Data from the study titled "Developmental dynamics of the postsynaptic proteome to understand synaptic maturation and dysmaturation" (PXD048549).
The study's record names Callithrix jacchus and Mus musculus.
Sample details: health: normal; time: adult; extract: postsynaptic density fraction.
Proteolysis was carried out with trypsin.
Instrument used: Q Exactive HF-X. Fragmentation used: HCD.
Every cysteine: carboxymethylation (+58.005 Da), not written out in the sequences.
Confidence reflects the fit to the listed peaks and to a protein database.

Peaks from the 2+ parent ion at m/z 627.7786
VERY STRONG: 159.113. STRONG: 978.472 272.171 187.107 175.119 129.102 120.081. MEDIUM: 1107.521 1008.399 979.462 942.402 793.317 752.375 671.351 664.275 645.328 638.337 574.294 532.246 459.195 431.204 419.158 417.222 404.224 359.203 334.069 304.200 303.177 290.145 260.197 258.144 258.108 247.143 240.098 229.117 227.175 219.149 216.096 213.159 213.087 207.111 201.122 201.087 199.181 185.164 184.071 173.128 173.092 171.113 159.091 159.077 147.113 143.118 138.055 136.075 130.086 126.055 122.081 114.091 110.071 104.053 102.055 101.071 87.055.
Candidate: VFSQENVCDR (confidence 90%)
Chemical formula: C51H79N15O20S
Mass error: +6.4 ppm
Share of listed intensity explained: 19%
Backbone bonds with an ion: 5 of 9
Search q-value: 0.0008
Order taken from the database: V1-F2, S3-Q4, N6-C8
Fragment assignments: 175.119 -> y1 | 290.145 -> y2 | 664.275 -> y5 | 793.317 -> y6 | 1008.399 -> y8 | 247.143 -> b2 | 219.149 -> a2 | 87.055 -> immonium N | 101.071 -> immonium Q | 102.055 -> immonium E | 120.081 -> immonium F